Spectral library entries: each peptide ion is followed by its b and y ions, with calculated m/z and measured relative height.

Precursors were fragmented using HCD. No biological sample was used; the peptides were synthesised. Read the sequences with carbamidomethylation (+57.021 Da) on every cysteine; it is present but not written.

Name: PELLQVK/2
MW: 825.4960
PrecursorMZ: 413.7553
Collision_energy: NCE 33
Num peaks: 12
147.113 547 y1
227.103 866 b2
244.166 76 y4^2+
246.181 368 y2
340.187 535 b3
374.240 320 y3
453.271 233 b4
487.324 480 y4
581.329 153 b5
600.408 831 y5
680.398 49 b6
729.451 999 y6

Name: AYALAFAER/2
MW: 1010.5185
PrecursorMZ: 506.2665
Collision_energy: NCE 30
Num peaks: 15
175.119 105 y1
235.108 679 b2
261.637 4 y4^2+
297.156 2 y5^2+
304.162 25 y2
306.145 489 b3
353.698 11 y6^2+
375.199 98 y3
419.229 46 b4
490.266 9 b5
522.267 412 y4
593.304 832 y5
706.388 548 y6
777.425 999 y7
940.489 23 y8

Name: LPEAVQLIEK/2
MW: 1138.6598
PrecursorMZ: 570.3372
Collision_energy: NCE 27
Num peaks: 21
147.113 24 y1
211.144 58 b2
276.155 29 y2
315.695 1 y5^2+
340.187 31 b3
365.229 2 y6^2+
389.239 17 y3
411.224 19 b4
465.269 3 y8^2+
502.324 21 y4
510.292 13 b5
513.795 999 y9^2+
630.382 42 y5
638.351 20 b6
729.451 48 y6
751.435 23 b7
800.488 104 y7
864.519 8 b8
929.530 141 y8
993.562 6 b9
1026.583 60 y9

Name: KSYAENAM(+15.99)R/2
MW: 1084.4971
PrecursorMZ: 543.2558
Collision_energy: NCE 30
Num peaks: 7
175.119 205 y1
216.134 178 b2
507.234 89 y4
636.277 259 y5
707.314 440 y6
870.377 596 y7
957.409 999 y8

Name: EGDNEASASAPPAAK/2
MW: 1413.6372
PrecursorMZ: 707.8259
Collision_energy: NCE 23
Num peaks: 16
147.113 64 y1
218.150 140 y2
289.187 41 y3
386.240 121 y4
416.141 60 b4
483.293 999 y5
545.184 182 b5
554.330 303 y6
616.221 175 b6
641.362 436 y7
712.399 373 y8
774.290 67 b8
799.431 650 y9
870.468 513 y10
932.359 176 b10
999.511 102 y11

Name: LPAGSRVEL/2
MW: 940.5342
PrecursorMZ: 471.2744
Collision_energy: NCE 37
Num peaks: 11
132.102 31 y1
211.144 44 b2
282.181 4 b3
405.727 9 b8^2+
414.732 160 y8^2+
516.314 10 y4
603.346 29 y5
660.367 489 y6
731.405 999 y7
810.447 12 b8
828.457 236 y8

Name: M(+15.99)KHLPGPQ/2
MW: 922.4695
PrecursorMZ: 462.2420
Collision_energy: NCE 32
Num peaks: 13
147.076 322 y1
244.129 918 y2
276.138 242 b2
301.151 235 y3
312.170 75 b5^2+
340.681 223 b6^2+
389.207 352 b7^2+
398.203 999 y4
413.197 232 b3
511.287 163 y5
526.281 752 b4
623.333 120 b5
680.355 881 b6

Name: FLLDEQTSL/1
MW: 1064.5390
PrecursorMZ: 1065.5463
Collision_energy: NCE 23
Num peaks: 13
219.134 20 y2
261.160 78 b2
320.182 18 y3
374.244 48 b3
448.240 323 y4
489.271 149 b4
577.283 140 y5
618.313 278 b5
692.310 137 y6
746.372 897 b6
805.394 327 y7
847.420 999 b7
934.452 598 b8

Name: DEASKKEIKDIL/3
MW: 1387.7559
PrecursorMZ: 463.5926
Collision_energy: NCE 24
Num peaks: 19
132.102 150 y1
245.077 297 b2
245.186 22 y2
316.114 31 b3
330.172 11 b6^2+
394.693 21 b7^2+
403.146 8 b4
429.768 19 y7^2+
488.308 27 y4
493.816 33 y8^2+
515.282 21 b9^2+
537.332 161 y9^2+
572.850 999 y10^2+
601.392 41 y5
629.338 305 b11^2+
637.372 57 y11^2+
659.336 14 b6
730.435 19 y6
858.529 16 y7

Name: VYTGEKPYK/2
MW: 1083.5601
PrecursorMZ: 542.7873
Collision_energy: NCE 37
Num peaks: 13
147.113 312 y1
263.139 283 b2
310.176 157 y2
361.198 37 y6^2+
364.187 21 b3
407.229 999 y3
411.721 147 y7^2+
493.253 94 y8^2+
535.324 212 y4
664.366 48 y5
721.388 297 y6
822.436 672 y7
985.499 135 y8

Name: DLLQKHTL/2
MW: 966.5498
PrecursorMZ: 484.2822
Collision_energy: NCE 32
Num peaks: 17
132.102 87 y1
229.118 999 b2
233.150 374 y2
313.685 75 y5^2+
342.202 171 b3
368.211 168 b6^2+
370.208 784 y3
418.735 238 b7^2+
426.769 178 y7^2+
470.261 41 b4
498.303 393 y4
598.356 16 b5
626.362 476 y5
735.415 27 b6
739.446 563 y6
836.462 30 b7
852.530 8 y7

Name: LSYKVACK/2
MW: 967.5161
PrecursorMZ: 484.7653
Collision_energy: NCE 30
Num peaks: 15
147.113 208 y1
201.123 298 b2
303.176 94 y5^2+
307.143 284 y2
378.181 401 y3
384.707 509 y6^2+
428.223 999 y7^2+
477.249 752 y4
492.282 40 b4
591.350 82 b5
605.344 547 y5
662.387 78 b6
768.407 643 y6
822.418 61 b7
855.439 710 y7

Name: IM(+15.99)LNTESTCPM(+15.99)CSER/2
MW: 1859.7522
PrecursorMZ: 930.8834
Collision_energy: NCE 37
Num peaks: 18
175.119 188 y1
261.127 999 b2
304.162 67 y2
374.211 166 b3
391.194 135 y3
488.254 65 b4
551.224 184 y4
589.301 10 b5
698.260 26 y5
795.312 470 y6
955.343 187 y7
1056.391 161 y8
1143.423 277 y9
1272.465 113 y10
1373.513 102 y11
1470.573 12 b12
1487.556 41 y12
1600.640 30 y13